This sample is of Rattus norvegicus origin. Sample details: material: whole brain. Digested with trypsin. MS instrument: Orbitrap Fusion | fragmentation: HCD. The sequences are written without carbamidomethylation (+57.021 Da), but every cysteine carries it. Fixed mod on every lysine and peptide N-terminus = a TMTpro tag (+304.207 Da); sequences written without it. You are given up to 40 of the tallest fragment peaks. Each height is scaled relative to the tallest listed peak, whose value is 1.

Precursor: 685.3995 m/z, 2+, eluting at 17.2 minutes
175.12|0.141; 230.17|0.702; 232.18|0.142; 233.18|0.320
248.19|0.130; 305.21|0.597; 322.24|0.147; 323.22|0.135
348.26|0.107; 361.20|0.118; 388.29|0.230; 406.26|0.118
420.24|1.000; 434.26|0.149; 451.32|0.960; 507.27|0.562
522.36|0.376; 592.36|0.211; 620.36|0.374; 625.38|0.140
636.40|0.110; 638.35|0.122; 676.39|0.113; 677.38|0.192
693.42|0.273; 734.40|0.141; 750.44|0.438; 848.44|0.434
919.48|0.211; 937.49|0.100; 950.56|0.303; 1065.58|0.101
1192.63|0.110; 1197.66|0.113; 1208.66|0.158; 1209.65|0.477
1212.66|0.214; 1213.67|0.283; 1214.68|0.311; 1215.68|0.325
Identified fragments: {"y1": 451.32, "y2": 522.36, "y3": 636.40, "y4": 693.42, "y5": 750.44, "y7": 950.56, "b1": 420.24, "b2": 507.27, "b3": 620.36, "b4": 677.38, "b5": 734.40, "b6": 848.44, "b7": 919.48, "a3": 592.36, "precursor-18^2": 676.39, "intact tag": 305.21}
Rank 1: DSLGGNAK - 0.99
Mods: only the fixed ones; Elemental formula: C46[13C]14H102N12[15N]4O19; Theoretical neutral mass: 1368.7858 Da; Precursor error: -1.0 ppm; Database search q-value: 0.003; Precursor neutral mass: 1368.784 Da